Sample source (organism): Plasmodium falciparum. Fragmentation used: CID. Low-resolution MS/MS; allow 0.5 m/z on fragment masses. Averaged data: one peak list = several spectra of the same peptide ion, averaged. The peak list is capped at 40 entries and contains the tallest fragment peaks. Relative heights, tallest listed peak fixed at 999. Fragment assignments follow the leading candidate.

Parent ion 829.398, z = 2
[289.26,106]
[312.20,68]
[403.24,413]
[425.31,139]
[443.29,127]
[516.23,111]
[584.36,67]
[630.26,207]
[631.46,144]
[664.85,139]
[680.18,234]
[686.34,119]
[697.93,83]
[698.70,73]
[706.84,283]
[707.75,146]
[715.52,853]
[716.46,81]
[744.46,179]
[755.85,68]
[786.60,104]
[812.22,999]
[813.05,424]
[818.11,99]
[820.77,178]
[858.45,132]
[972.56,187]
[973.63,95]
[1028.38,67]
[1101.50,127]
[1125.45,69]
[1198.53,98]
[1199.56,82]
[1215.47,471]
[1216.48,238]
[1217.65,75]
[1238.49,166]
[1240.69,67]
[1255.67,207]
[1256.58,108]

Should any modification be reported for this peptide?
Nope.

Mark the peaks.
- y2, 289.26
- y3, 403.24
- y4, 516.23
- y5, 630.26
- y6, 744.46
- y7, 858.45
- y8, 972.56
- y9, 1101.50
- y10, 1215.47
- y11^2, 664.85
- y12^2, 715.52
- b4, 443.29
- b6, 686.34
- b9, 1028.38
- b11, 1255.67
- y10-NH3, 1198.53
- b3-H2O, 312.20
- b4-H2O, 425.31
- b10-NH3, 1125.45
- b11-NH3, 1238.49
- prec-H2O^2, 820.77
- y8+i, 973.63
- y10-NH3+i, 1199.56
- y10+i, 1216.48
- b11+i, 1256.58

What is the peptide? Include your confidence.
1. DITINENNNNINNR (99%)

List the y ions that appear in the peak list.
y2, y3, y4, y5, y6, y7, y8, y9, y10, y11 and y12.

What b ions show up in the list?
b4, b6, b9 and b11.

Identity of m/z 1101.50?
Peak at m/z 1101.50, assigned y9: the last 9 residues (ENNNNINNR), charge 1+.